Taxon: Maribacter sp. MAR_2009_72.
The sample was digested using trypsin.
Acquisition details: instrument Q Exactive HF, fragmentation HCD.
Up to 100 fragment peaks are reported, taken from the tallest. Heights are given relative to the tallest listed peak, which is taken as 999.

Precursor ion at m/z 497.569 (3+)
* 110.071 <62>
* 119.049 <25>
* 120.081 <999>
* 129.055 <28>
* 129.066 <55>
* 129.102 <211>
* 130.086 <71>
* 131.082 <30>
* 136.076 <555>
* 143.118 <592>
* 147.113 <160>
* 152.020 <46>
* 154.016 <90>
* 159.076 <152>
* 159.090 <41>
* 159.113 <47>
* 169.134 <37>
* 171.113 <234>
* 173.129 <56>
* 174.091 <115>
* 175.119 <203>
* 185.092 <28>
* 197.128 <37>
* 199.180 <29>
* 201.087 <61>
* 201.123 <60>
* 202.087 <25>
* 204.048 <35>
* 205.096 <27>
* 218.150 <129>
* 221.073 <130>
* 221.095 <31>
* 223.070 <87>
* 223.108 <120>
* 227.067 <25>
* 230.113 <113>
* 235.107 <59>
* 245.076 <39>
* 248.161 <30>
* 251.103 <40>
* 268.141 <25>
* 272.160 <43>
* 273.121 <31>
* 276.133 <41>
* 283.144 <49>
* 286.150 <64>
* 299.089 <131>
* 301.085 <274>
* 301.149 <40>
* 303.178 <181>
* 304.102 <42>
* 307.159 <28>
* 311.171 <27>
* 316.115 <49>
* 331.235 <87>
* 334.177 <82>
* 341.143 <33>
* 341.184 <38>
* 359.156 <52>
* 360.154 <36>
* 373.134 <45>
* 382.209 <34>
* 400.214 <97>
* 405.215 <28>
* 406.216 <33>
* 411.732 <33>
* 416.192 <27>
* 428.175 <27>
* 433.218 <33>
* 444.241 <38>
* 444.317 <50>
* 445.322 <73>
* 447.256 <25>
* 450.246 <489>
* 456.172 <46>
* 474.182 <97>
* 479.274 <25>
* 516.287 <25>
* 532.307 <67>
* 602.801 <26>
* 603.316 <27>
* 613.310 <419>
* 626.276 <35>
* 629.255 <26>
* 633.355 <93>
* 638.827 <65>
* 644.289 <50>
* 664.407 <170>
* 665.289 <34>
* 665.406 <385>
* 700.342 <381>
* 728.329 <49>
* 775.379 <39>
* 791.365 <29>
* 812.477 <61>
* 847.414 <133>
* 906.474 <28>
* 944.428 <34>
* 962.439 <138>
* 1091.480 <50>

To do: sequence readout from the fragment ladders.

The precursor has m/z 497.569 and charge 3+, which gives a neutral mass of 1489.685 Da.

The y series goes from the C-terminus, and its starting value is water plus a proton (19.018):
y1 175.119: +156.101 = R
y2 303.178: +128.059 = Q
y3 450.246: +147.068 = F
y4 613.310: +163.064 = Y
y5 700.342: +87.032 = S
y6 847.414: +147.072 = F
y7 962.439: +115.025 = D
y8 1091.480: +129.041 = E
Subtracting the last y ion from MH+: 399.21 = a stretch of undetermined residues

Reading from the N-terminal end, the b series starts at a proton (1.007):
b2 171.113: +170.106 = a mass that would fit A + V, or G + L/I
b3 272.160: +101.047 = T
b ion 644.289: +372.129 = a stretch of undetermined residues
b ion 791.365: +147.076 = F

Joining the ladders at b 272.160 and y 1091.480: 128.06 = a mass that would fit Q, or A + G

Partial sequence: {170.106}T{128.06}EDFSYFQR.

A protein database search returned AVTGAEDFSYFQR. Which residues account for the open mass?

AV accounts for the 170.106 gap (calc. 170.106).
GA accounts for the 128.06 gap (calc. 128.059).
Whole peptide: calculated 1489.684 Da, measured 1489.685.

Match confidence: very strong
Annotation: 175.119 is y1, 303.178 is y2, 450.246 is y3, 613.310 is y4, 307.159 is y4^2+, 700.342 is y5, 847.414 is y6, 962.439 is y7, 1091.480 is y8, 171.113 is b2, 272.160 is b3, 644.289 is b7, 791.365 is b8, 286.150 is y2-17, 433.218 is y3-17, 944.428 is y7-18, 311.171 is b4-18, 382.209 is b5-18, 626.276 is b7-18, 143.118 is a2, 129.066 is internal GA, 131.082 is internal TG-28, 159.076 is internal TG, 173.129 is internal VT-28, 201.087 is internal AE, 201.123 is internal VT, 223.108 is internal SY-28, 227.067 is internal ED-18, 230.113 is internal TGA, 235.107 is internal FS, 245.076 is internal ED, 251.103 is internal SY, 276.133 is internal FQ, 316.115 is internal AED, 359.156 is internal TGAE, 373.134 is internal GAED, 120.081 is F immonium, 136.076 is Y immonium